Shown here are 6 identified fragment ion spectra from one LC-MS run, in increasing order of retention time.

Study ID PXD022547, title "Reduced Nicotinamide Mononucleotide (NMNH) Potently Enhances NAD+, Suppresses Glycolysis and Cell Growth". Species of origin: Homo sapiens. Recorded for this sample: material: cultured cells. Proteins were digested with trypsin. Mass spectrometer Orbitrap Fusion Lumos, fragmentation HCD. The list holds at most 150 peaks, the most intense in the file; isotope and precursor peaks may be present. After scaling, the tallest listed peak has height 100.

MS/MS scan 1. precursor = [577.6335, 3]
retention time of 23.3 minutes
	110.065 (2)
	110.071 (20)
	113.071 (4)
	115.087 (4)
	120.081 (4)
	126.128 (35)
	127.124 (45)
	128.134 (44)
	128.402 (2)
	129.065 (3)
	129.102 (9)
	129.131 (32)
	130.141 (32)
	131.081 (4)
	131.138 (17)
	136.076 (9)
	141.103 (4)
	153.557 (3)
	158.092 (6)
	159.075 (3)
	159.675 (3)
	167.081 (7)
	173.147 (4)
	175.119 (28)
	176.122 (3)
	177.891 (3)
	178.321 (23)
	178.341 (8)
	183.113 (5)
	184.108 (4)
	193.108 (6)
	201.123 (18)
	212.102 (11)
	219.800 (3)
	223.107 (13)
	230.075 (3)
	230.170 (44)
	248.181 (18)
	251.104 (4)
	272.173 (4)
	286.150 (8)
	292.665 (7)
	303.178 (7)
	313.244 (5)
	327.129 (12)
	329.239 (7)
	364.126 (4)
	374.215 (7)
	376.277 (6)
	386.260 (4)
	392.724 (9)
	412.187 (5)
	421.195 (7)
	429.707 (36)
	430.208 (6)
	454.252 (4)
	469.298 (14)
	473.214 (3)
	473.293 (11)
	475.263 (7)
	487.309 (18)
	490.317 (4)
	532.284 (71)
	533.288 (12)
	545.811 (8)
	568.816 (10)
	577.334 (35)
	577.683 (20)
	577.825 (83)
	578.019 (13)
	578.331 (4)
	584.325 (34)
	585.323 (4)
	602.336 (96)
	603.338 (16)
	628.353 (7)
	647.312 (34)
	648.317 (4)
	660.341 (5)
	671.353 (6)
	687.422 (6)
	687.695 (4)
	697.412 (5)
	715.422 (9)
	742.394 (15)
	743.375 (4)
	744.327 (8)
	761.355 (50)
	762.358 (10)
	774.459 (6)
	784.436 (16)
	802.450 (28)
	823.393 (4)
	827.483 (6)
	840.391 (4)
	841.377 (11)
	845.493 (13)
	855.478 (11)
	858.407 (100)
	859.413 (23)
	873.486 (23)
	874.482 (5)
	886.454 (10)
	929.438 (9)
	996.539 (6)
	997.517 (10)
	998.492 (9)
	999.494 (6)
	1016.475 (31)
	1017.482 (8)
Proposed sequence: EK[TMT6plex]DISAPNDGTAQR, probability 0.99
Chemical formula: C68[13C]4H120N21[15N]O27
Explained intensity: 71%
Bonds covered: 12 of 13
Order not shown by the fragments: E1-K2
Peak identities: 126.128 is reporter ion | 127.124 is reporter ion | 128.134 is reporter ion | 129.131 is reporter ion | 130.141 is reporter ion | 131.081 is int(SA-CO) | 131.138 is reporter ion | 158.092 is y1-NH3 | 159.075 is int(SA) | 175.119 is y1 | 176.122 is y1 13C | 183.113 is int(IS-H2O) | 184.108 is int(PN-CO) | 201.123 is int(IS) | 212.102 is int(PN) | 230.075 is int(ND) | 230.170 is tag ion | 286.150 is y2-NH3 | 292.665 is b3-H2O++ | 303.178 is y2 | 327.129 is int(PND) | 374.215 is y3 | 392.724 is b5-H2O++ | 421.195 is y8-NH3++ | 429.707 is y8++ | 430.208 is y8++ 13C | 469.298 is b2-H2O | 473.293 is int(K[TMT6plex]D) | 475.263 is y4 | 487.309 is b2 | 532.284 is y5 | 533.288 is y5 13C | 584.325 is b3-H2O | 585.323 is b3-H2O 13C | 602.336 is b3 | 603.338 is b3 13C | 647.312 is y6 | 648.317 is y6 13C | 687.422 is a4 | 697.412 is b4-H2O | 715.422 is b4 | 744.327 is y7-NH3 | 761.355 is y7 | 762.358 is y7 13C | 774.459 is a5 | 784.436 is b5-H2O | 802.450 is b5 | 840.391 is y8-H2O | 841.377 is y8-NH3 | 845.493 is a6 | 855.478 is b6-H2O | 858.407 is y8 | 859.413 is y8 13C | 873.486 is b6 | 874.482 is b6 13C | 929.438 is y9 | 1016.475 is y10 | 1017.482 is y10 13C

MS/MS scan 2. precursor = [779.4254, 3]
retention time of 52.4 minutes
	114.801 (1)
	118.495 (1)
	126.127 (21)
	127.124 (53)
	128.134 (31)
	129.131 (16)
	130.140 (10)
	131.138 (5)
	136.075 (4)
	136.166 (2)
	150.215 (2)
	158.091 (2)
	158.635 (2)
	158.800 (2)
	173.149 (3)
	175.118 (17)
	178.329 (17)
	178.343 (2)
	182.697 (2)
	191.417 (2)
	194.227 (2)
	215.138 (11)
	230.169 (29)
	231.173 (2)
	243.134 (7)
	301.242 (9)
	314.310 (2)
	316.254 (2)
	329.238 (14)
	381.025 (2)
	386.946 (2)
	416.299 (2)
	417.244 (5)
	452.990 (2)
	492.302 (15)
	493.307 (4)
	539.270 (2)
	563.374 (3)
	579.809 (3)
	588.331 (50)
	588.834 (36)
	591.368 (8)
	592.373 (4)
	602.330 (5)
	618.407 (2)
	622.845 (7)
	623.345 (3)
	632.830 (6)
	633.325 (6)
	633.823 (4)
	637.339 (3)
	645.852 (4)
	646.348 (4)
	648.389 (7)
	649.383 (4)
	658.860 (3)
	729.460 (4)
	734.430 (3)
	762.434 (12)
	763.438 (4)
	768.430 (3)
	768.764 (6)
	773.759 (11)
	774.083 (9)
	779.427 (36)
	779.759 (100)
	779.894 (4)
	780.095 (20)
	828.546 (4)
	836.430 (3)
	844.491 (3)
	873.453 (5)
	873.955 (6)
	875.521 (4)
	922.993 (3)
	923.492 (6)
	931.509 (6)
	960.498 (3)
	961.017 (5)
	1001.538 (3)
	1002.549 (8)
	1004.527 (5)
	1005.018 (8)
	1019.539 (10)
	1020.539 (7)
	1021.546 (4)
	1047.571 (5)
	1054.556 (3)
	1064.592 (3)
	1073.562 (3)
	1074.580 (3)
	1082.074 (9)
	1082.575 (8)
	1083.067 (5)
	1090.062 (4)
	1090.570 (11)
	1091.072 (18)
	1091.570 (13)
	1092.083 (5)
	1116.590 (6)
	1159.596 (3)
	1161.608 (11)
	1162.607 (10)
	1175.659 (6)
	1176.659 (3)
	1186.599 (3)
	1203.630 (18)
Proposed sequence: [TMT6plex]-VYVGNLGNN[Deamidated]GNK[TMT6plex]TELER, probability 0.98
Chemical formula: C95[13C]8H168N26[15N]2O33
Explained intensity: 54%
Bonds covered: 10 of 16
Order not shown by the fragments: G7-N8, G10-E14, L15-E16
Peak identities: 126.127 is reporter ion | 127.124 is reporter ion | 128.134 is reporter ion | 129.131 is reporter ion | 130.140 is reporter ion | 131.138 is reporter ion | 136.075 is imm. Y | 158.091 is y1-NH3 | 175.118 is y1 | 215.138 is int(EL-CO) | 230.169 is tag ion | 231.173 is tag ion 13C | 243.134 is int(EL) | 301.242 is a1 | 329.238 is b1 | 417.244 is y3 | 492.302 is b2 | 493.307 is b2 13C | 563.374 is a3 | 588.331 is y8++ | 588.834 is y8++ 13C | 591.368 is b3 | 592.373 is b3 13C | 637.339 is y9-NH3++ | 645.852 is y9++ | 646.348 is y9++ 13C | 648.389 is b4 | 762.434 is b5 | 763.438 is b5 13C | 773.759 is precursor-NH3+++ | 779.427 is precursor+++ | 836.430 is y13-NH3++ | 873.453 is y14++ | 873.955 is y14++ 13C | 875.521 is b6 | 922.993 is y15++ | 923.492 is y15++ 13C | 1004.527 is y16++ | 1161.608 is b9 | 1162.607 is b9 13C | 1175.659 is y8 | 1176.659 is y8 13C

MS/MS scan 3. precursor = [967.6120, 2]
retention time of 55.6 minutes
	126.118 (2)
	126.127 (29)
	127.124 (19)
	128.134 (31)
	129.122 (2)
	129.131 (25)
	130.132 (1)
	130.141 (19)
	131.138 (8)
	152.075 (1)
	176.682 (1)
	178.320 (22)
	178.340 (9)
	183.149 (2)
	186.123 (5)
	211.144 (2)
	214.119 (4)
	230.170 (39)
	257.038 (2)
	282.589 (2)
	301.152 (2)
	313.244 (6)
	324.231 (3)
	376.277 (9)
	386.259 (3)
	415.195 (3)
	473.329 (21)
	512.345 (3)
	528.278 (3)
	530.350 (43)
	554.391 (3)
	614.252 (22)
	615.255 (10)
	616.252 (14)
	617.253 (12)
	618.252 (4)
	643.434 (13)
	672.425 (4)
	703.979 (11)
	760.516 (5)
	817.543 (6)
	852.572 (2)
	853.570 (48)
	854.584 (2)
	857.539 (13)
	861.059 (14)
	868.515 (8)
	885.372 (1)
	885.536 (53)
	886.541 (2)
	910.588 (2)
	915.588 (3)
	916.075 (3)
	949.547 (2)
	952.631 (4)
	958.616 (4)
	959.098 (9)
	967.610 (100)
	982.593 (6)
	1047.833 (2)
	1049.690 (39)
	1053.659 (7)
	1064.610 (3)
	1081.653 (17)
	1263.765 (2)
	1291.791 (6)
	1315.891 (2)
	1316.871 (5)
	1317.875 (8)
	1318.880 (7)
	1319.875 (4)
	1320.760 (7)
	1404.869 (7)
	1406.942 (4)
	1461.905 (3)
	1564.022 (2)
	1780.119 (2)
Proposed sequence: NVSNLK[TMT6plex]PVPLIGPK[TMT6plex], probability 0.99
Chemical formula: C84[13C]8H158N20[15N]2O22
Explained intensity: 79%
Bonds covered: 12 of 13
Order not shown by the fragments: P9-L10
Peak identities: 126.118 is reporter ion | 126.127 is reporter ion | 127.124 is reporter ion | 128.134 is reporter ion | 129.131 is reporter ion | 130.132 is reporter ion | 130.141 is reporter ion | 131.138 is reporter ion | 183.149 is int(PL-CO) | 186.123 is a2 | 211.144 is int(PL) | 214.119 is b2 | 230.170 is tag ion | 301.152 is b3 | 324.231 is int(PLI) | 376.277 is y1 | 415.195 is b4 | 473.329 is y2 | 528.278 is b5 | 530.350 is y3 | 643.434 is y4 | 672.425 is int(SNLK[TMT6plex]) | 703.979 is y9++ | 760.516 is y10++ | 817.543 is y11++ | 853.570 is y6 | 857.539 is a6 | 861.059 is y12++ | 868.515 is b6-NH3 | 885.536 is b6 | 886.541 is b6 13C | 910.588 is y13++ | 952.631 is y7 | 958.616 is precursor-H2O++ | 959.098 is precursor-NH3++ | 967.610 is precursor++ | 982.593 is b7 | 1049.690 is y8 | 1053.659 is a8 | 1081.653 is b8 | 1291.791 is b10 | 1404.869 is b11 | 1406.942 is y9 | 1461.905 is b12

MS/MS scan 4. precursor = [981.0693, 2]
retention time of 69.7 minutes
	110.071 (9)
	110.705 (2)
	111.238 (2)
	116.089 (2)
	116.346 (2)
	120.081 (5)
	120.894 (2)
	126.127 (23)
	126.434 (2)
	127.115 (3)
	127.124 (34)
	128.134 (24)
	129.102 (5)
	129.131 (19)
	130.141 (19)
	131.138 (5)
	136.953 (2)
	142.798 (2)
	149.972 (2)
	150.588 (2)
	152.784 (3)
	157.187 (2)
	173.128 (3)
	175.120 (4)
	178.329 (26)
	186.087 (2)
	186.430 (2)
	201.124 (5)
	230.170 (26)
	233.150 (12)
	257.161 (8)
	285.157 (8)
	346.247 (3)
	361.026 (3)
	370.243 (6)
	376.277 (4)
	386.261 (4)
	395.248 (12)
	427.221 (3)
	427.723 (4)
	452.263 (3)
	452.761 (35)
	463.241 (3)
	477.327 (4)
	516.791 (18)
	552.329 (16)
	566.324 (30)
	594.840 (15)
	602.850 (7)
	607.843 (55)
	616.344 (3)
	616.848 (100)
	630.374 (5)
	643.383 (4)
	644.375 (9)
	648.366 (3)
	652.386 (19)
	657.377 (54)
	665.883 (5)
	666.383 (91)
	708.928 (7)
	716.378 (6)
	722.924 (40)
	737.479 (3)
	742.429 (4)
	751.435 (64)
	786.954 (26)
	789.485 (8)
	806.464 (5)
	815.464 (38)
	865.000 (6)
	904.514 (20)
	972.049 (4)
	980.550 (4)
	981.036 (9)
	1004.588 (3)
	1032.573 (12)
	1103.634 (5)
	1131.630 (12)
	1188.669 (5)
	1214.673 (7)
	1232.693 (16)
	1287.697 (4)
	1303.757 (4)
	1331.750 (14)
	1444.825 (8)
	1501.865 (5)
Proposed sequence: [TMT6plex]-SK[TMT6plex]DDQVTVIGAGVTL, probability 0.99
Chemical formula: C80[13C]8H151N19[15N]2O28
Explained intensity: 67%
Bonds covered: 10 of 14
Order not shown by the fragments: S1-D3, V6-T7, T14-L15
Peak identities: 126.127 is reporter ion | 127.124 is reporter ion | 128.134 is reporter ion | 129.131 is reporter ion | 130.141 is reporter ion | 131.138 is reporter ion | 173.128 is int(VT-CO) | 186.087 is int(GAG) | 201.124 is int(VT) | 230.170 is tag ion | 233.150 is y2 | 285.157 is int(GAGV) | 607.843 is b7-H2O++ | 616.848 is b7++ | 657.377 is b8-H2O++ | 666.383 is b8++ | 716.378 is int(K[TMT6plex]DDQ) | 722.924 is b9++ | 742.429 is b10-H2O++ | 751.435 is b10++ | 786.954 is b11++ | 789.485 is b3 | 806.464 is b12-H2O++ | 815.464 is b12++ | 865.000 is b13++ | 904.514 is b4 | 1032.573 is b5 | 1214.673 is b7-H2O | 1232.693 is b7 | 1303.757 is a8 | 1331.750 is b8 | 1501.865 is b10

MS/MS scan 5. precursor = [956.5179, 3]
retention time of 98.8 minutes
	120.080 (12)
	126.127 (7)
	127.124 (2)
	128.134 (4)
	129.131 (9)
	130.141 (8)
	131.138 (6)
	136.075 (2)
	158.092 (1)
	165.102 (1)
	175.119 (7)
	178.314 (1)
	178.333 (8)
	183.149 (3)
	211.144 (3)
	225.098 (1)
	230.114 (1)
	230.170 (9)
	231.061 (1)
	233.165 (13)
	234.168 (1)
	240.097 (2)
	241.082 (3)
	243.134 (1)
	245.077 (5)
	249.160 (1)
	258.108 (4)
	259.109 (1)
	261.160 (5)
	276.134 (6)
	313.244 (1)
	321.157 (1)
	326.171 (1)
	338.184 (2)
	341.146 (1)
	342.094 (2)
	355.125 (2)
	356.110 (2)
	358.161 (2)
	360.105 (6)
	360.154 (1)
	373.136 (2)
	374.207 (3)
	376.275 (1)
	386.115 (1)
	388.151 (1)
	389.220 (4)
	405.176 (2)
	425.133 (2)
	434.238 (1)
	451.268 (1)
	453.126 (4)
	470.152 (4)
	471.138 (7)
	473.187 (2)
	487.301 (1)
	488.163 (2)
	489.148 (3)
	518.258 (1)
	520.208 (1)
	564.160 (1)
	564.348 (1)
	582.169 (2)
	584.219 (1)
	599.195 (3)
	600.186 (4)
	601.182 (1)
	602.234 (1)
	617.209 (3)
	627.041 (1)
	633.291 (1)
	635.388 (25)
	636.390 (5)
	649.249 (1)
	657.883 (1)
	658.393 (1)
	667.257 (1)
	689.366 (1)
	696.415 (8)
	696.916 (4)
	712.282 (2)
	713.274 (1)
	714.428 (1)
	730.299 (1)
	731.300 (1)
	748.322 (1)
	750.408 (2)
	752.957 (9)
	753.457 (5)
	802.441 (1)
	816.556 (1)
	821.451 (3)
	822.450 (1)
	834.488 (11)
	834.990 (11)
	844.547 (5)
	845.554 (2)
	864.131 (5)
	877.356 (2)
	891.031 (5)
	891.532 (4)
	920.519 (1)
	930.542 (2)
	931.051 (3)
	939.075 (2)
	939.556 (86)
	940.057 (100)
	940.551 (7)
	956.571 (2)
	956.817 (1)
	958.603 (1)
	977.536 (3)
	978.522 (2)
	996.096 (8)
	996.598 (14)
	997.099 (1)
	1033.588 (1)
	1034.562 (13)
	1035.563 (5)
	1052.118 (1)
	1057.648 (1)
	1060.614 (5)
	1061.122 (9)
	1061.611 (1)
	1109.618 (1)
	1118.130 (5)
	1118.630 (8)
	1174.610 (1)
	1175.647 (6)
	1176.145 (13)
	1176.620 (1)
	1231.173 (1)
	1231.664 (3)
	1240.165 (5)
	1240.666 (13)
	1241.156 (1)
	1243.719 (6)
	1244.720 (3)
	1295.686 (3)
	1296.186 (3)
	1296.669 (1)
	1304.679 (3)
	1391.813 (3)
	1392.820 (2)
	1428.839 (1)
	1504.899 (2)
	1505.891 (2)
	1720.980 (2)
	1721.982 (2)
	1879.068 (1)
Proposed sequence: LFQEDDEIPLYLK[TMT6plex]GGVADALLYR, probability 0.99
Chemical formula: C130[13C]4H208N29[15N]O39
Explained intensity: 84%
Bonds covered: 21 of 22
Order not shown by the fragments: L1-F2
Peak identities: 120.080 is imm. F | 126.127 is reporter ion | 127.124 is reporter ion | 128.134 is reporter ion | 129.131 is reporter ion | 130.141 is reporter ion | 131.138 is reporter ion | 136.075 is imm. Y | 158.092 is y1-NH3 | 175.119 is y1 | 183.149 is int(IP-CO) | 211.144 is int(IP) | 230.114 is int(QE-CO) | 230.170 is tag ion | 231.061 is int(DD) | 233.165 is a2 | 234.168 is a2 13C | 240.097 is int(QE-H2O) | 243.134 is int(EI) | 245.077 is int(ED) | 258.108 is int(QE) | 259.109 is int(QE) 13C | 261.160 is b2 | 276.134 is int(FQ) | 321.157 is y2-NH3 | 338.184 is y2 | 342.094 is int(EDD-H2O) | 355.125 is int(QED-H2O) | 358.161 is int(DEI) | 360.105 is int(EDD) | 373.136 is int(QED) | 374.207 is int(PLY) | 389.220 is b3 | 405.176 is int(FQE) | 434.238 is y3-NH3 | 451.268 is y3 | 473.187 is int(DDEI) | 488.163 is int(QEDD) | 489.148 is int(EDDE) | 518.258 is b4 | 564.348 is y4 | 633.291 is b5 | 635.388 is y5 | 636.390 is y5 13C | 696.415 is y11++ | 696.916 is y11++ 13C | 730.299 is b6-H2O | 731.300 is b6-H2O 13C | 748.322 is b6 | 750.408 is y6 | 752.957 is y12++ | 753.457 is y12++ 13C | 821.451 is y7 | 822.450 is y7 13C | 834.488 is y13++ | 834.990 is y13++ 13C | 844.547 is int(PLYLK[TMT6plex]) | 845.554 is int(PLYLK[TMT6plex]) 13C | 877.356 is b7 | 891.031 is y14++ | 891.532 is y14++ 13C | 920.519 is y8 | 930.542 is y15-H2O++ | 931.051 is y15-NH3++ | 939.556 is y15++ | 940.057 is y15++ 13C | 940.551 is y15++ 13C2 | 977.536 is y9 | 996.096 is y16++ | 996.598 is y16++ 13C | 997.099 is y16++ 13C2 | 1034.562 is y10 | 1035.563 is y10 13C | 1052.118 is y17-NH3++ | 1060.614 is y17++ | 1061.122 is y17++ 13C | 1109.618 is y18-NH3++ | 1118.130 is y18++ | 1118.630 is y18++ 13C | 1175.647 is y19++ | 1176.145 is y19++ 13C | 1231.173 is y20-H2O++ | 1231.664 is y20-NH3++ | 1240.165 is y20++ | 1240.666 is y20++ 13C | 1295.686 is y21-NH3++ | 1296.186 is y21-NH3++ 13C | 1391.813 is y11 | 1392.820 is y11 13C | 1504.899 is y12 | 1505.891 is y12 13C

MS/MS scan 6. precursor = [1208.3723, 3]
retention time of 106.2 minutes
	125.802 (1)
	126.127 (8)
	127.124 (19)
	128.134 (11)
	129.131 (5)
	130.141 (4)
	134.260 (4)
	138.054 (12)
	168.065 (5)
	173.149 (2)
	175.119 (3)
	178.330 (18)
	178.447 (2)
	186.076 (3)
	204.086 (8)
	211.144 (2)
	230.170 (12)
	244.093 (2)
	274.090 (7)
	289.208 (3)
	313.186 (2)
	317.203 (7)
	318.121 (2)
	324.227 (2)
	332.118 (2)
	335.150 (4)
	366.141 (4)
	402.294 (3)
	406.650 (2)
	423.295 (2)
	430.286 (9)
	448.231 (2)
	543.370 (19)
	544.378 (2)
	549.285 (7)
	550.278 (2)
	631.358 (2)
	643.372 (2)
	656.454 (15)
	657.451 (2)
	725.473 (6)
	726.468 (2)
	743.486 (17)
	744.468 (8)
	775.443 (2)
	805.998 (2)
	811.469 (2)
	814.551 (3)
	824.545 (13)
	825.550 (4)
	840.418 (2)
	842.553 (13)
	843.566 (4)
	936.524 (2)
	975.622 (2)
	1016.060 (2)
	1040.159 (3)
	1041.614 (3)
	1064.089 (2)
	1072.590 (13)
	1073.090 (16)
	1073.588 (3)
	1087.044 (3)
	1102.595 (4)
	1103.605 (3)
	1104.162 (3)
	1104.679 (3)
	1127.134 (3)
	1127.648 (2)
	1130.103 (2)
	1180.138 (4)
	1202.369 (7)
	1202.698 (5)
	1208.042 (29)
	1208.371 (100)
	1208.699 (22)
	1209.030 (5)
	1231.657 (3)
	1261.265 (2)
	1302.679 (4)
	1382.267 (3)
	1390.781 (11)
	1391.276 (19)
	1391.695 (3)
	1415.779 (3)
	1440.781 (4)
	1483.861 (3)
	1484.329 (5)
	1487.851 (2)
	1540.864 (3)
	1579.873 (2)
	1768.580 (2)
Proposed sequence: [TMT6plex]-SILLSVPLLVVDNK[TMT6plex]QEIAEAQQLITIC[Carbamidomethyl]R at M+1, probability 0.99
Chemical formula: C156[13C]8H283N39[15N]2O47S
Explained intensity: 75%
Bonds covered: 18 of 27
Order not shown by the fragments: P7-V11, N13-K14, Q15-E16, A20-Q22
Peak identities: 126.127 is reporter ion | 127.124 is reporter ion | 128.134 is reporter ion | 129.131 is reporter ion | 130.141 is reporter ion | 175.119 is y1 | 211.144 is int(PL) | 230.170 is tag ion | 289.208 is a1 | 317.203 is b1 | 318.121 is y2-NH3 | 324.227 is int(PLL) | 335.150 is y2 | 402.294 is a2 | 423.295 is int(VPLL) | 430.286 is b2 | 448.231 is y3 | 543.370 is b3 | 544.378 is b3 13C | 549.285 is y4 | 656.454 is b4 | 657.451 is b4 13C | 725.473 is b5-H2O | 743.486 is b5 | 775.443 is y6 | 824.545 is b6-H2O | 825.550 is b6-H2O 13C | 842.553 is b6 | 975.622 is b14++ | 1072.590 is y16++ | 1073.090 is y16++ 13C | 1073.588 is y16++ 13C2 | 1102.595 is y9 | 1103.605 is y9 13C | 1104.162 is b16++ | 1130.103 is y17++ | 1202.369 is precursor-NH3+++ | 1202.698 is precursor-NH3+++ 13C | 1208.042 is precursor+++ | 1208.371 is precursor+++ 13C | 1208.699 is precursor+++ 13C2 | 1209.030 is precursor+++ 13C3 | 1231.657 is y10 | 1302.679 is y11 | 1382.267 is y22-NH3++ | 1390.781 is y22++ | 1391.276 is y22++ 13C | 1415.779 is y12